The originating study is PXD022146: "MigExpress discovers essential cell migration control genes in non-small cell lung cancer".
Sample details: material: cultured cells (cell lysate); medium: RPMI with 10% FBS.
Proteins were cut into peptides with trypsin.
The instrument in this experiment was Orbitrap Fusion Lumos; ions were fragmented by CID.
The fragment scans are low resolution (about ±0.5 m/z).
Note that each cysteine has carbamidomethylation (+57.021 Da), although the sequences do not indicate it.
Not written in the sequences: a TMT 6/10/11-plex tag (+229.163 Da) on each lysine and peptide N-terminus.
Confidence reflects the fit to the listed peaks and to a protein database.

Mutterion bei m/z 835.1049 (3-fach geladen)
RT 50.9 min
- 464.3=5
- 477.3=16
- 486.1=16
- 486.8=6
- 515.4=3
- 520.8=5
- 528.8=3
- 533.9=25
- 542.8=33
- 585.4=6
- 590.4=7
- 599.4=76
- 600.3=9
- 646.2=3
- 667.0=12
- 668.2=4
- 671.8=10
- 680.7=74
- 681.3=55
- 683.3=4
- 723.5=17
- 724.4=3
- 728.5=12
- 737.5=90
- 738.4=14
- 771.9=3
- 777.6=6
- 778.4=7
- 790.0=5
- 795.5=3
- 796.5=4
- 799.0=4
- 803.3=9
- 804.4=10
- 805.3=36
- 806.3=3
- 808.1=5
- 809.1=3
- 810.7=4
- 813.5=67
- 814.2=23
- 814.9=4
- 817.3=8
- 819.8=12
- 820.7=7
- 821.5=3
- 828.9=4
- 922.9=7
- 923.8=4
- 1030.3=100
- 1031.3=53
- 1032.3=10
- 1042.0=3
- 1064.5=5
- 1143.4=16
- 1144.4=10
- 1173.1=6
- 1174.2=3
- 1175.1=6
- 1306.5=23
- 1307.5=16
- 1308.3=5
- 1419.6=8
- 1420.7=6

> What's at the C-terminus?
That is arginine (R).

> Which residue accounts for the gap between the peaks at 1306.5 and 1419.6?
The two peaks differ by 113.1; this matches leucine or isoleucine (L/I), residue mass 113.1.

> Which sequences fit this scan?
DAVMSHTLIYIPSYFDFVR
How sure: almost certain, 99%
Could also be: none in contention

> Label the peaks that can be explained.
477.3 (b7-H2O^2+) | 486.1 (b7^2+) | 515.4 (b3) | 533.9 (b8-H2O^2+) | 542.8 (b8^2+) | 599.4 (b9^2+) | 646.2 (b4) | 671.8 (b10-H2O^2+) | 680.7 (b10^2+) | 683.3 (y5) | 728.5 (b11-H2O^2+) | 737.5 (b11^2+) | 817.3 (y13^2+) | 1030.3 (y8) | 1031.3 (y8 isotope) | 1042.0 (b16^2+) | 1143.4 (y9) | 1144.4 (y9 isotope) | 1306.5 (y10) | 1307.5 (y10 isotope) | 1419.6 (y11) | 1420.7 (y11 isotope)